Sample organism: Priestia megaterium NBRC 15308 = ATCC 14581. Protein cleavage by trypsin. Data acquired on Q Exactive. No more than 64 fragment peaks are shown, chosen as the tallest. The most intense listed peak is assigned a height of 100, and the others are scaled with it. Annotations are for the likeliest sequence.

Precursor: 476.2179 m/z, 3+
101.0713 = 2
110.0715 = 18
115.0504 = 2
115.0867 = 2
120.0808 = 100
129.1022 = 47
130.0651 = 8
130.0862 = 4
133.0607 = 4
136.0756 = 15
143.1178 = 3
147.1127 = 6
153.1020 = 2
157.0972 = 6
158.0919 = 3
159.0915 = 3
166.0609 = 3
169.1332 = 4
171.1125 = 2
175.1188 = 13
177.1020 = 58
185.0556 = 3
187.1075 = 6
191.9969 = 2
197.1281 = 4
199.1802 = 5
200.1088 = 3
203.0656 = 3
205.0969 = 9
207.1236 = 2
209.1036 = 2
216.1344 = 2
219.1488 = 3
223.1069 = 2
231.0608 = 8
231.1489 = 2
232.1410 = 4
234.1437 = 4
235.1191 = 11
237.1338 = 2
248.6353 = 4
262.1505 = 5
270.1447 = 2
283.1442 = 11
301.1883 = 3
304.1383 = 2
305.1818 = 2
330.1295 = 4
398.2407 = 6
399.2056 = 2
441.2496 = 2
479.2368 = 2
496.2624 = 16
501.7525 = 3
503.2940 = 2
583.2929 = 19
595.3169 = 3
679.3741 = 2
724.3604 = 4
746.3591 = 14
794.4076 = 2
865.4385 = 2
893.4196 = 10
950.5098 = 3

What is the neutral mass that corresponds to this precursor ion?
1425.632 Da, obtained as 3 × (m/z − 1.00728).

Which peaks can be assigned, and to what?
175.1188 [y1], 262.1505 [y2], 399.2056 [y3], 200.1088 [y3^2+], 496.2624 [y4], 248.6353 [y4^2+], 583.2929 [y5], 746.3591 [y6], 893.4196 [y7], 205.0969 [b2], 158.0919 [y1-NH3], 479.2368 [y4-NH3], 283.1442 [y5-H2O^2+], 177.1020 [a2], 203.0656 [internal DD-CO], 207.1236 [internal PH-CO], 231.0608 [internal DD], 235.1191 [internal PH], 330.1295 [internal DDV], 110.0715 [imm H], 120.0808 [imm F], 136.0756 [imm Y]

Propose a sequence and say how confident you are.
GFDDVFYSPHSR
Match confidence: secure, 99%
Likely interfering peptide: GVGLVHADGFGLASK (3+), giving 147.1127 [y1], 157.0972 [b2], 234.1437 [y2], 305.1818 [y3], 679.3741 [y7], 794.4076 [y8], 865.4385 [y9]